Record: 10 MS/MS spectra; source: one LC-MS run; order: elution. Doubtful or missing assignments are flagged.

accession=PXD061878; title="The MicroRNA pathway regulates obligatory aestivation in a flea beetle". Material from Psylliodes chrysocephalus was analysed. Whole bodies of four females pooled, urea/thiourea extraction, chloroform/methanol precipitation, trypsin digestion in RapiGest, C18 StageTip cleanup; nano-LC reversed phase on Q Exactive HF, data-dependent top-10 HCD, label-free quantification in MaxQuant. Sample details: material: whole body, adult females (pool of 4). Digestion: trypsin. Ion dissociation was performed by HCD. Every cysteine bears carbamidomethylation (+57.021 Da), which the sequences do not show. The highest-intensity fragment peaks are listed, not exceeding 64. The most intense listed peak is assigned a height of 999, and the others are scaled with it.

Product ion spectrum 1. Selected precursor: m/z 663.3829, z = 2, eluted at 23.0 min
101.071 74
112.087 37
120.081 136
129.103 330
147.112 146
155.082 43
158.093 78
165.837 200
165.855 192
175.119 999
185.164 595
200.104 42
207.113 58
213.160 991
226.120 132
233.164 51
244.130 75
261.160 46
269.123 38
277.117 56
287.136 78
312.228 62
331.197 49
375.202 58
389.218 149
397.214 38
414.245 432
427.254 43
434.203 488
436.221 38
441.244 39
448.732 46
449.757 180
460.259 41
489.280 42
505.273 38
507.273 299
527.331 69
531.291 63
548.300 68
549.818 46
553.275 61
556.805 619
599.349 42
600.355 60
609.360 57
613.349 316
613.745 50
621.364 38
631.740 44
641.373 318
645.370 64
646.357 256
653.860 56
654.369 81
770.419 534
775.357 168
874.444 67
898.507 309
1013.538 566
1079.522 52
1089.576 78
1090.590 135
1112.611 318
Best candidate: VLVDKENLPAAR selected as M+1 - 99%
Measured neutral mass: 1324.751 Da (M+1 peak)
Stretches of unproven order: P9-A11
Peak labels:
m/z 175.12: y1
m/z 213.16: b2
m/z 556.81: y10++
m/z 185.16: a2
m/z 1013.54: y9
m/z 770.42: y7
m/z 414.25: y4
m/z 641.37: y6
m/z 1112.61: y10
m/z 613.35: y11++
m/z 898.51: y8
m/z 507.27: y9++
m/z 449.76: y8++
m/z 654.37: parent-NH3++
m/z 158.09: y1-NH3
m/z 244.13: int. DK
m/z 527.33: y5
m/z 312.23: b3
m/z 427.25: b4
m/z 441.24: y8-NH3++
m/z 112.09: Imm-R-NH3

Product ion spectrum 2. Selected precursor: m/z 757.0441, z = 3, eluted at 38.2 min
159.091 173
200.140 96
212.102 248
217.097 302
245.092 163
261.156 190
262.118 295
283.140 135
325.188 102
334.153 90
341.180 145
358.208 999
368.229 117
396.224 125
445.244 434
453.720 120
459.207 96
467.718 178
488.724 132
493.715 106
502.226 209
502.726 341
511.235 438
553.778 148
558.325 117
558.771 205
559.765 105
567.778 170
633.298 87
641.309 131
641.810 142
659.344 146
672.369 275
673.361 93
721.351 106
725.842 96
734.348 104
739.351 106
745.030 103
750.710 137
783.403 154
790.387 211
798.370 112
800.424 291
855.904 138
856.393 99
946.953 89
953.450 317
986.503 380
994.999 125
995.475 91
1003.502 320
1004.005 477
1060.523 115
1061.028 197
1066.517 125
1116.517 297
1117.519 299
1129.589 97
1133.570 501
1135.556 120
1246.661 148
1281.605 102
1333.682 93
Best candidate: FNGGGHLNHSIFWQNLSPNK selected as M+2 - 99%
Measured neutral mass: 2268.110 Da (M+2 peak)
Stretches of unproven order: G3-H9, N19-K20
Peak labels:
m/z 358.21: y3
m/z 1133.57: y9
m/z 1004.01: y18++ iso1
m/z 511.24: b10++
m/z 445.24: y4
m/z 986.50: y8
m/z 502.73: b10-NH3++
m/z 1003.50: y18++
m/z 1117.52: b11-NH3
m/z 262.12: b2
m/z 800.42: y7
m/z 672.37: y6
m/z 212.10: int. PN
m/z 502.23: b10-H2O++
m/z 558.77: b11-H2O++
m/z 1061.03: y19++ iso1
m/z 261.16: y2
m/z 467.72: b9++
m/z 159.09: Imm-W
m/z 567.78: b11++
m/z 245.09: b2-NH3
m/z 783.40: y7-NH3
m/z 1246.66: y10
m/z 341.18: y3-NH3
m/z 641.81: b12++ iso1
m/z 641.31: b12++
m/z 558.33: y5
m/z 1060.52: y19++
m/z 798.37: b14++
m/z 734.35: b13++
m/z 1281.61: b12
m/z 725.84: b13-NH3++
m/z 459.21: b9-NH3++
m/z 1333.68: y11
m/z 995.48: b18-NH3++
m/z 334.15: int. FW
m/z 946.95: b17-NH3++

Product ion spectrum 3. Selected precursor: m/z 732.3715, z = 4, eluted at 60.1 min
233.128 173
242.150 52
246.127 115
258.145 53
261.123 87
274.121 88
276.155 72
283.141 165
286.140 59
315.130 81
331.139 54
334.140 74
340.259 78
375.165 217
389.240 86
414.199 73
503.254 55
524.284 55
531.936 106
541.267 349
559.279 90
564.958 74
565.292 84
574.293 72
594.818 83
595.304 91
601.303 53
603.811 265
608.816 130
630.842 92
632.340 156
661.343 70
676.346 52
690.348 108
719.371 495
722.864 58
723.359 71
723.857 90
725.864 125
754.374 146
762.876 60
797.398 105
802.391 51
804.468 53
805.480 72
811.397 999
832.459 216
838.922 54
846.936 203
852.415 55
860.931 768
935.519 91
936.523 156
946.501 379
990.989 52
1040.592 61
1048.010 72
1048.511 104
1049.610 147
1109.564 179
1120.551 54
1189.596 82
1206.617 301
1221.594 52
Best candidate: PGQVAAHFTLGHYAGNVPYNISGWLEK - 99%
Measured neutral mass: 2925.457 Da
Stretches of unproven order: P1-Q3, V4-A6, F8-H12, G23-W24, E26-K27
Peak labels:
m/z 811.40: b16++
m/z 860.93: b17++
m/z 719.37: y6
m/z 946.50: y8
m/z 541.27: b16+++
m/z 1206.62: y10
m/z 603.81: y10++
m/z 375.17: int. PYN
m/z 832.46: y7
m/z 1109.56: y9
m/z 233.13: int. PY-CO
m/z 283.14: b3
m/z 632.34: y5
m/z 754.37: b15++
m/z 608.82: b12++
m/z 725.86: b14++
m/z 690.35: b13++
m/z 1048.51: b20++ iso1
m/z 595.30: y10-NH3++
m/z 261.12: int. PY
m/z 389.24: y3
m/z 1189.60: y10-NH3
m/z 574.29: b17+++
m/z 276.16: y2
m/z 1048.01: b20++
m/z 661.34: b7
m/z 524.28: b6
m/z 852.42: b17-NH3++
m/z 503.25: b15+++
m/z 331.14: int. SGW
m/z 258.15: y2-H2O
m/z 242.15: int. VAA
m/z 990.99: b19++
m/z 802.39: b16-H2O++

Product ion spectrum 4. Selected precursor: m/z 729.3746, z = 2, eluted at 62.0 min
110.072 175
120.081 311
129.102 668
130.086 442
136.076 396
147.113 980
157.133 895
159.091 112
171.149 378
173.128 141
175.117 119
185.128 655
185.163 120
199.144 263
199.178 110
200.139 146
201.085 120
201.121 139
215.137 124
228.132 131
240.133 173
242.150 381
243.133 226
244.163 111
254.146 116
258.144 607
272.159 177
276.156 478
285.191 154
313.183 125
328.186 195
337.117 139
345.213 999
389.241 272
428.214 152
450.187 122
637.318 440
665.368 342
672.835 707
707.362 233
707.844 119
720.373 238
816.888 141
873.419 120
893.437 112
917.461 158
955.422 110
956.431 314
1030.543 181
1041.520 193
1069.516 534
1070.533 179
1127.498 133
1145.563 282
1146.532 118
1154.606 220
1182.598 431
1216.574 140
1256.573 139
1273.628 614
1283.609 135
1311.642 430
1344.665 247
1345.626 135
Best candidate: LAGADIETYLLEK with a sodium ion in place of a proton (+21.982 Da) (unlocalised) - 90%
Measured neutral mass: 1456.735 Da
Peak labels:
m/z 147.11: y1
m/z 157.13: a2
m/z 672.84: y12++
m/z 129.10: y1-H2O
m/z 185.13: b2
m/z 1273.63: y11
m/z 258.14: y2-H2O
m/z 1069.52: b10
m/z 276.16: y2
m/z 130.09: y1-NH3
m/z 637.32: y11++
m/z 1182.60: b11
m/z 1311.64: b12
m/z 136.08: Imm-Y
m/z 242.15: b3
m/z 956.43: b9
m/z 1145.56: y9
m/z 389.24: y3
m/z 1344.67: y12
m/z 720.37: parent-H2O++
m/z 243.13: int. LE
m/z 1154.61: a11
m/z 1041.52: a10
m/z 1030.54: y8
m/z 917.46: y7
m/z 285.19: a4
m/z 428.21: b5
m/z 313.18: b4
m/z 215.14: int. LE-CO

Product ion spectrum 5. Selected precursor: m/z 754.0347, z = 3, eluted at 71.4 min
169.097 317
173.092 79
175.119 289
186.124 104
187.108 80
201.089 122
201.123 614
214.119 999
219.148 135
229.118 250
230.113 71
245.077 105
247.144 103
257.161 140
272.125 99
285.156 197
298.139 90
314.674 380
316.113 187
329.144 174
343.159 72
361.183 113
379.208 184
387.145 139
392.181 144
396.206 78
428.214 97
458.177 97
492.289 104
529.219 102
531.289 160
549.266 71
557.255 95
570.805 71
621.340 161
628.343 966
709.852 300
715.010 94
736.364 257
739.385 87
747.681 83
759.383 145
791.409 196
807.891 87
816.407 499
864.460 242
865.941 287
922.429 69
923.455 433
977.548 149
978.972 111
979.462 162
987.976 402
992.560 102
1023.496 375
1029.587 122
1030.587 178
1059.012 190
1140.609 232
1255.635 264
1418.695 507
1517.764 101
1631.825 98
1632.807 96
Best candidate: AAAAEDVNVYDYLKDEIGFR selected as M+1 - 99%
Measured neutral mass: 2259.082 Da (M+1 peak)
Stretches of unproven order: G18-F19
Peak labels:
m/z 214.12: b3
m/z 1418.70: y11
m/z 816.41: y13++
m/z 923.46: y15++
m/z 987.98: y16++
m/z 1023.50: y17++
m/z 709.85: y11++
m/z 175.12: y1
m/z 865.94: y14++
m/z 1255.64: y10
m/z 736.36: y6
m/z 864.46: y7
m/z 1140.61: y9
m/z 285.16: b4
m/z 1059.01: y18++
m/z 316.11: int. AED
m/z 379.21: y3
m/z 329.14: int. DVN
m/z 979.46: y16-NH3++
m/z 621.34: y5
m/z 977.55: y8
m/z 759.38: y12++
m/z 392.18: int. DYL
m/z 257.16: a4
m/z 201.09: int. AE
m/z 978.97: y16-H2O++
m/z 245.08: int. ED
m/z 186.12: a3
m/z 492.29: y4
m/z 1517.76: y12
m/z 272.13: int. AAE
m/z 428.21: int. DVNV
m/z 807.89: y13-NH3++
m/z 173.09: int. AE-CO
m/z 343.16: int. AAAE
m/z 570.81: y9++

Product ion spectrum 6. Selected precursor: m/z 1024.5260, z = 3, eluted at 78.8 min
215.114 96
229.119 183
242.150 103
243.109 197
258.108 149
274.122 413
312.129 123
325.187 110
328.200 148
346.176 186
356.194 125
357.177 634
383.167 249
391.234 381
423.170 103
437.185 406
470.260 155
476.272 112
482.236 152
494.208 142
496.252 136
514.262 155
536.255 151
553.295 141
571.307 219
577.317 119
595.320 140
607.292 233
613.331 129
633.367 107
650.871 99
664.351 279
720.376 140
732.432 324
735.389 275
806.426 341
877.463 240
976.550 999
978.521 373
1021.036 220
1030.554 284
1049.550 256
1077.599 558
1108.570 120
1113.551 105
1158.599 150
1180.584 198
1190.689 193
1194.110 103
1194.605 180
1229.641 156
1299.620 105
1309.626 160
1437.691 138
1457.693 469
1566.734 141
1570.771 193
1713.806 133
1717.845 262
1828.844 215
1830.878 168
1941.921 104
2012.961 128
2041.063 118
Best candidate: GGGALSAVAATSSPIIFIGTGEHIDDLEPFK selected as M+1 - 90%
Measured neutral mass: 3070.556 Da (M+1 peak)
Stretches of unproven order: G1-A4, S6-A7, T11-S13, P14-I16, G19-T20, G21-E22, H23-D26, L27-E28, P29-K31
Peak labels:
m/z 1457.69: y13
m/z 391.23: y3
m/z 1717.85: y15
m/z 1021.04: y18++
m/z 243.11: b4
m/z 1570.77: y14
m/z 1194.61: y22++ iso1
m/z 1229.64: y23++
m/z 514.26: b7
m/z 1158.60: y21++
m/z 328.20: a5
m/z 595.32: b8-H2O
m/z 496.25: b7-H2O
m/z 613.33: b8
m/z 356.19: b5
m/z 2041.06: y18
m/z 633.37: y5
m/z 1113.55: y9
m/z 1299.62: y11
m/z 242.15: int. GAL
m/z 1194.11: y22++
m/z 215.11: a4

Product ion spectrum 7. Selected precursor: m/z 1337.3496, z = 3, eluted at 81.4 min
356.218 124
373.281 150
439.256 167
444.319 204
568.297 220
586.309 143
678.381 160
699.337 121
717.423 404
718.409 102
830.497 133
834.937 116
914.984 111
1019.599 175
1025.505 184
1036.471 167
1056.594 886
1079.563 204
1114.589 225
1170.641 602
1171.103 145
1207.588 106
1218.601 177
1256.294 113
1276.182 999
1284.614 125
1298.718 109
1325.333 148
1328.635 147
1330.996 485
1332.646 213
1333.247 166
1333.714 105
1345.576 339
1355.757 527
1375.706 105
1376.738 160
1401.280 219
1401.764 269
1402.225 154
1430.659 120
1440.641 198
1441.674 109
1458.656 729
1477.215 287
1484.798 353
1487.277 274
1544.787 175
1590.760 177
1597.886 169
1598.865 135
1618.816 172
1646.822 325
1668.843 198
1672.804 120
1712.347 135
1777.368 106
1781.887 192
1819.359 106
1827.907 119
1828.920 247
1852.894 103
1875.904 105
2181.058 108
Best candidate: ELLTEMGFDGDHIPIIAGSALCALEGKNPEIGSEAILK selected as M+1 - 99%
Measured neutral mass: 4009.027 Da (M+1 peak)
Stretches of unproven order: E1-L3, T4-E5, M6-F8, G10-D11, P14-I15, G18-L21, C22-A23, P29-E30, G32-E34, I36-K38
Peak labels:
m/z 1276.18: y25++
m/z 1056.59: y10
m/z 1458.66: b13
m/z 1170.64: y11
m/z 1355.76: y13
m/z 1331.00: parent-H2O+++
m/z 717.42: y7
m/z 1484.80: y14
m/z 1345.58: b12
m/z 1646.82: b31++
m/z 1477.22: b28++
m/z 1487.28: y29++
m/z 1828.92: y17
m/z 1114.59: y22++
m/z 568.30: b5-H2O
m/z 1401.28: y27++
m/z 444.32: y4
m/z 1440.64: b13-H2O
m/z 1781.89: b16
m/z 1025.51: b20-H2O++
m/z 1544.79: y30++
m/z 1597.89: y15
m/z 1036.47: b9
m/z 439.26: b4-H2O
m/z 678.38: y13++
m/z 373.28: y3
m/z 1171.10: y23++
m/z 586.31: b5
m/z 1712.35: y33++
m/z 830.50: y8
m/z 356.22: b3
m/z 699.34: b6-H2O
m/z 1430.66: a13
m/z 914.98: y17++
m/z 1298.72: y12
m/z 2181.06: b21
m/z 1852.89: b17

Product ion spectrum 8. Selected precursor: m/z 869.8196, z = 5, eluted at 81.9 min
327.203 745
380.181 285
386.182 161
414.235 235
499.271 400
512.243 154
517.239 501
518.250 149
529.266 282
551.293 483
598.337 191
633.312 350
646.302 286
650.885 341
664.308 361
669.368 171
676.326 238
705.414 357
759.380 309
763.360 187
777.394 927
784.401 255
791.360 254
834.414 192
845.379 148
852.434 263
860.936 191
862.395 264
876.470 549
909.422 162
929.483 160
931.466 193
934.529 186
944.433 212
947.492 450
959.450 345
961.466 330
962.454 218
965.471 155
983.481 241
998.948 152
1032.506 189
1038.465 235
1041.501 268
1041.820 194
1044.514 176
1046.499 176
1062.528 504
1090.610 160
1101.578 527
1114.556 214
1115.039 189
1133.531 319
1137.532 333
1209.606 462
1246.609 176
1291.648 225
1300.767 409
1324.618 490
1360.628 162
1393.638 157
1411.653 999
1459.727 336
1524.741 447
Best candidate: MSLDNLGLDYVDLYLIHCPIGMVETENVVEFEPHDHK selected as M+3 - 55%; alternatively MSLDNLGLDYVDLYLIHCPIGMVETEN(+0.98)VVEFEPHDHK selected as M+2 - 5%
Measured neutral mass: 4344.062 Da (M+3 peak)
Peak labels for the leading candidate:
m/z 633.31: y5
m/z 959.45: b9
m/z 1137.53: y9
m/z 1038.47: y8
m/z 1046.50: y18-H2O++
m/z 909.42: y7
m/z 518.25: y4-H2O

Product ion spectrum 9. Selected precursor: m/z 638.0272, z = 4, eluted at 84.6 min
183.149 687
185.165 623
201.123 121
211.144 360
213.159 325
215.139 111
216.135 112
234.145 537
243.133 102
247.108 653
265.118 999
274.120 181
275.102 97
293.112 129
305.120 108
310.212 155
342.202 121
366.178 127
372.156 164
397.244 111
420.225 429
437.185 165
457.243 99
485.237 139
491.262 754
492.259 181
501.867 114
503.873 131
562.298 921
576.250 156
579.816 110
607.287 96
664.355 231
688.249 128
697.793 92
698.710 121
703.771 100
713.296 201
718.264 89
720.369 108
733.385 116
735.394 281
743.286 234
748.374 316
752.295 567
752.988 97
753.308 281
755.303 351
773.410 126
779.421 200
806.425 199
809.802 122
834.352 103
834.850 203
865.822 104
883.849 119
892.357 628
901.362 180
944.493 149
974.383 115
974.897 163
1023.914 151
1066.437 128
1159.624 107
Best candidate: EYPIVSIEDPFDQDDWAAWSK and a calcium ion in place of two protons (+37.947 Da), position not fixed by the fragments - 90%
Measured neutral mass: 2548.080 Da
Peak labels:
m/z 265.12: a2
m/z 562.30: y5
m/z 491.26: y4
m/z 183.15: int. PI-CO
m/z 185.17: int. IV-CO
m/z 752.30: y12++
m/z 234.15: y2
m/z 420.23: y3
m/z 211.14: int. PI
m/z 213.16: int. IV
m/z 748.37: y6
m/z 743.29: y12-H2O++
m/z 274.12: int. WS
m/z 372.16: b3-H2O
m/z 310.21: int. PIV
m/z 1023.91: y17++
m/z 485.24: b4-H2O
m/z 293.11: b2
m/z 366.18: y6-NH3++
m/z 809.80: y13++
m/z 201.12: int. SI
m/z 974.38: y16++
m/z 216.14: y2-H2O
m/z 215.14: int. IE-CO
m/z 397.24: int. PIVS
m/z 865.82: y14-NH3++
m/z 243.13: int. IE
m/z 703.77: y11++
m/z 275.10: b2-H2O

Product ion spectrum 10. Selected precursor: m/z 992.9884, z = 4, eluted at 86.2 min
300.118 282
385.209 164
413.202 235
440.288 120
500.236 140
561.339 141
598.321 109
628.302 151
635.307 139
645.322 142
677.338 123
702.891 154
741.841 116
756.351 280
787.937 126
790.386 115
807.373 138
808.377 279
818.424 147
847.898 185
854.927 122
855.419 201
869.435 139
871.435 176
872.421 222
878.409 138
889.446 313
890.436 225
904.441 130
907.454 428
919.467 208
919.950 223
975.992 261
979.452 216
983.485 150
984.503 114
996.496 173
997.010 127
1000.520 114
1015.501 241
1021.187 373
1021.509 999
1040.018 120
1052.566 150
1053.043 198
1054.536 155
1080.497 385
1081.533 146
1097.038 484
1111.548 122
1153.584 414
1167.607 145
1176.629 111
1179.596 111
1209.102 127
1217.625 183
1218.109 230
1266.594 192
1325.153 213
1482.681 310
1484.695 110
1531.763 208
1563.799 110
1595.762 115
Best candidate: YTTSQNLVPSDISQQLNQLELLSESVTTAMEEKDR selected as M+1 - 50%; alternatively YTTSQNLVPSDISQQ(+0.98)LNQLELLSESVTTAMEEKDR - 20%; alternatively YTTSQNLVPSDISQ(+0.98)QLNQLELLSESVTTAMEEKDR - 10%
Measured neutral mass: 3967.924 Da (M+1 peak)
Peak labels for the leading candidate:
m/z 1097.04: y19++
m/z 907.45: b8
m/z 1153.58: y20++
m/z 1080.50: y9
m/z 1021.19: y27+++
m/z 889.45: b8-H2O
m/z 1482.68: y13
m/z 300.12: int. PSD
m/z 808.38: b7
m/z 975.99: y17++
m/z 413.20: int. PSDI
m/z 890.44: b8-NH3
m/z 979.45: y8
m/z 1325.15: y23++
m/z 1266.59: y11
m/z 1217.63: y21++
m/z 500.24: int. PSDIS
m/z 878.41: y7
m/z 807.37: y6
m/z 1209.10: y21-NH3++
m/z 854.93: y15++
m/z 1040.02: y18++
m/z 741.84: y13++
m/z 790.39: b7-H2O
m/z 1595.76: y14